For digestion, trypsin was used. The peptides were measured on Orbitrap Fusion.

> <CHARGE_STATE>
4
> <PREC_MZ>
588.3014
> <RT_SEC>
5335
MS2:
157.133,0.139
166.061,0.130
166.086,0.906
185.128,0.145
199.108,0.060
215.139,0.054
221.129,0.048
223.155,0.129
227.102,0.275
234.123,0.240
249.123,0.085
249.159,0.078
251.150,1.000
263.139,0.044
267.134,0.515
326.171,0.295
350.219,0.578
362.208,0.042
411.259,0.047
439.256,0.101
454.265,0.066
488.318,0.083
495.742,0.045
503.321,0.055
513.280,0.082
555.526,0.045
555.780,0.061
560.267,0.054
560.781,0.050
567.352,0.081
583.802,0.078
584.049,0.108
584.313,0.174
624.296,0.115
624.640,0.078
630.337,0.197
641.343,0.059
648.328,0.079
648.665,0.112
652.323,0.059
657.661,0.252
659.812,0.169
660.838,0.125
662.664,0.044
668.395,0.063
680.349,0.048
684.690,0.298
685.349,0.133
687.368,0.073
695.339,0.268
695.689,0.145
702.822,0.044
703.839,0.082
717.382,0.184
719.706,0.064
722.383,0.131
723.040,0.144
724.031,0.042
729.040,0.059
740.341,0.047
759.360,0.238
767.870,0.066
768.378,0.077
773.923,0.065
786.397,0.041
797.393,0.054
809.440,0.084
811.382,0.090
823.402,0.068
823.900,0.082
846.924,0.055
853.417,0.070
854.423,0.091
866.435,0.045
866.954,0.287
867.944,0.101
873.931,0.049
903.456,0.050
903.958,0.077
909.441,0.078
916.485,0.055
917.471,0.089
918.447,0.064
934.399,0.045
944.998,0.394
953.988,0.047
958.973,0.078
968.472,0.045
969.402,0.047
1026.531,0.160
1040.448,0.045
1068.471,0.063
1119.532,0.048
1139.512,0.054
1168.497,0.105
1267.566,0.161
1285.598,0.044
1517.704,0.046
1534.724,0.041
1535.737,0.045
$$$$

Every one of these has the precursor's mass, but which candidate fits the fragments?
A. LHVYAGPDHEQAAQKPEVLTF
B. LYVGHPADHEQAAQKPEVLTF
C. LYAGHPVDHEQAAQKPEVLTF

Selected: A, LHVYAGPDHEQAAQKPEVLTF. Matched fragment ions of the b and y series: 20 for A, 15 for B and 15 for C.

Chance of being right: 0.99
Ion assignments:
y1: 166.086
internal PE-CO: 199.108
internal LT: 215.139
a2: 223.155
internal PE: 227.102
y2-H2O: 249.123
b2: 251.150
internal VY: 263.139
y2: 267.134
internal PEV: 326.171
b3: 350.219
y3-H2O: 362.208
internal PEVL: 439.256
internal KPEV: 454.265
b9++: 495.742
b4: 513.280
b10++: 560.267
p-H2O++++: 583.802
p-NH3++++: 584.049
b5: 584.313
b11++: 624.296
b17+++: 624.640
b6: 641.343
b18+++: 657.661
b12++: 659.812
y6-H2O: 687.368
b13++: 695.339
b20+++: 729.040
b14++: 759.360
b15++: 823.402
b15++ 13C: 823.900
y15-NH3++: 846.924
b8: 853.417
b10: 1119.532
b14: 1517.704